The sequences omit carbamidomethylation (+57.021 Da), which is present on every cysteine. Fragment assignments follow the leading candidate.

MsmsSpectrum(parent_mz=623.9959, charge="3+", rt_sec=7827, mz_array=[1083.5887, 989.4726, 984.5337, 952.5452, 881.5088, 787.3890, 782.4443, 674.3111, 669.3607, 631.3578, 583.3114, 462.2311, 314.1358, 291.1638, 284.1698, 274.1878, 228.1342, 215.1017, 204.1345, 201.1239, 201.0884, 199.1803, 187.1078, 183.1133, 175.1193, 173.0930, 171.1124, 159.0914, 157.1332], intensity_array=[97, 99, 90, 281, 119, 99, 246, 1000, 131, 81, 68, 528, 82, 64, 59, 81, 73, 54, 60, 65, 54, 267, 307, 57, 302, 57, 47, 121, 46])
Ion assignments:
m/z 175.1193: y1 +R
m/z 462.2311: y4 +TGE
m/z 674.3111: y6 +PD
m/z 787.3890: y7 +L
m/z 989.4726: y9 +AM
m/z 669.3607: b7
m/z 782.4443: b8 +L
m/z 881.5088: b9 +V
m/z 952.5452: b10 +A
m/z 1083.5887: b11 +M
m/z 183.1133: b2-NH3
m/z 171.1124: internal-VA
m/z 187.1078: internal-SV
m/z 314.1358: internal-PDT
m/z 583.3114: internal-PEGSVL
Top candidate: KAPEGSVLVAMLPDTGER
Match confidence: probable
Modifications: none
Molecular formula: C80H136N22O27S
Monoisotopic mass: 1868.9666 Da
Precursor error: -0.4 ppm
Explained intensity: 75%
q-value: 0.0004
From protein: Cysteine synthase (CYS3, B8BQD6)
Measured neutral mass: 1868.966 Da

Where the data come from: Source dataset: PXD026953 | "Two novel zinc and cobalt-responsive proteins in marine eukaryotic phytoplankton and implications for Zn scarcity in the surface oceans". Sample conditions: organism: Thalassiosira pseudonana; strain: CCMP1335; material: whole cells; treatment: cobalt added (no zinc); time: log phase; medium: EDTA-buffered trace metal seawater medium. Digestion of the proteins employed trypsin. Instrument of acquisition: Q Exactive.